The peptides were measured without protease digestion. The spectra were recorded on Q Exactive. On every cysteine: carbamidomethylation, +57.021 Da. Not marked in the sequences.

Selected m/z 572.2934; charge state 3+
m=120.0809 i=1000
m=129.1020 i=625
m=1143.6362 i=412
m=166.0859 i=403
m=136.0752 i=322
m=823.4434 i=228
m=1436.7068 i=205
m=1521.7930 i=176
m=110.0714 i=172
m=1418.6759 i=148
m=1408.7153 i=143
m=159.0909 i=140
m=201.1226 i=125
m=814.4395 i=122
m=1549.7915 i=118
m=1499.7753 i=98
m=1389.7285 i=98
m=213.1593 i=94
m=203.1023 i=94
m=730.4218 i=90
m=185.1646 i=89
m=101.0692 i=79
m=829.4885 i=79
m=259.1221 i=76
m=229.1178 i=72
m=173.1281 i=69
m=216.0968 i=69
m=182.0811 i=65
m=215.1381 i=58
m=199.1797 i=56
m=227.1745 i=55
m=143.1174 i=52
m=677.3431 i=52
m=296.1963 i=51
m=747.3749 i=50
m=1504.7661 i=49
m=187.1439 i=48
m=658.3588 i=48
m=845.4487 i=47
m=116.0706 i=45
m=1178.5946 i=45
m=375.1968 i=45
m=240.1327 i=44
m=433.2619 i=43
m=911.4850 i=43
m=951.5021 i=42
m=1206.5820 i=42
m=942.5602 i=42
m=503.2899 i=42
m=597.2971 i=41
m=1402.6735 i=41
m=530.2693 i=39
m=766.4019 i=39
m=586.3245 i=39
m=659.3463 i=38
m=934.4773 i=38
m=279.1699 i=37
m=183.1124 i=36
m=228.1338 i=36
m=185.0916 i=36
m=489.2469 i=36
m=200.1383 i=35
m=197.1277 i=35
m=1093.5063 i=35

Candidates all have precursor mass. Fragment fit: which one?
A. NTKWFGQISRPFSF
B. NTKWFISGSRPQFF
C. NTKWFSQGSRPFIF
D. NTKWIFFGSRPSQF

C - NTKWFSQGSRPFIF. Matches (b and y ions) = 7 for A, 7 for B, 10 for C and 5 for D.

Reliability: 0.99
Assigned peaks: imm Q (101.0692), imm F (120.0809), imm W (159.0909), y1+ (166.0859), b2+ (216.0968), y2+ (279.1699), y6-NH3++ (375.1968), b4+ (530.2693), b5+ (677.3431), y7+ (823.4434), y8-NH3+ (934.4773), y8+ (951.5021), a12+ (1408.7153), b12+ (1436.7068), y12+ (1499.7753), a13+ (1521.7930), b13+ (1549.7915)